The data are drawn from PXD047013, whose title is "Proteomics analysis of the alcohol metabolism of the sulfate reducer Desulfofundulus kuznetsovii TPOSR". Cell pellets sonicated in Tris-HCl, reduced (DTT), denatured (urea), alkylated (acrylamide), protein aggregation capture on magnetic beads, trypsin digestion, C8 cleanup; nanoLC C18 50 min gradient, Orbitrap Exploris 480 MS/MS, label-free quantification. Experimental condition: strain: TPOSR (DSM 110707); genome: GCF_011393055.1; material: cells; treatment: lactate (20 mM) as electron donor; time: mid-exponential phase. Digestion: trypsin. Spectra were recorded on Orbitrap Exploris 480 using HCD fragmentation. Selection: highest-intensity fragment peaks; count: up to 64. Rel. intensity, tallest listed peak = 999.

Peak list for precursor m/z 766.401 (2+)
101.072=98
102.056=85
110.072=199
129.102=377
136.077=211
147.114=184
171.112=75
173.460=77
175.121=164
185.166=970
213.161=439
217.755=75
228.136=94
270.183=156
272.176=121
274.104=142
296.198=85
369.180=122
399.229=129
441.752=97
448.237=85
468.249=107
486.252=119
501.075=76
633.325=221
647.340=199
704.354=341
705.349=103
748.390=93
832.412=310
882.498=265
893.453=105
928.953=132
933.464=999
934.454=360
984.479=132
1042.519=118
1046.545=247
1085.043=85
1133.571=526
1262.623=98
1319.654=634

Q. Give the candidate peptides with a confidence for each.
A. LVGESITQANAAAMR
Conf.: 99%
Alternative assignments: nothing close

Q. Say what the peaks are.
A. 101.072 imm(Q), 102.056 imm(E), 175.121 y1, 185.166 a2, 213.161 b2, 270.183 b3, 274.104 int GES, 399.229 b4, 448.237 y4, 468.249 b5-18, 486.252 b5, 633.325 y6, 704.354 y7, 832.412 y8, 933.464 y9, 1046.545 y10, 1133.571 y11, 1262.623 y12, 1319.654 y13

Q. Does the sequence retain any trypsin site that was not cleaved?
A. No, none.

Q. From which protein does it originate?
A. 4Fe-4S dicluster domain-containing protein (SAMN02745219_00994, A0A1M6DTC6, Desulfofundulus thermosubterraneus), residues 73 to 87; the same sequence is also encoded elsewhere (other genes: 1).

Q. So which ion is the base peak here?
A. At m/z 933.464 the ion is y9, which denotes the last 9 residues (TQANAAAMR), charge 1+.

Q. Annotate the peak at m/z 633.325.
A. At m/z 633.325: y6, corresponding to the last 6 residues (NAAAMR), charge 1+.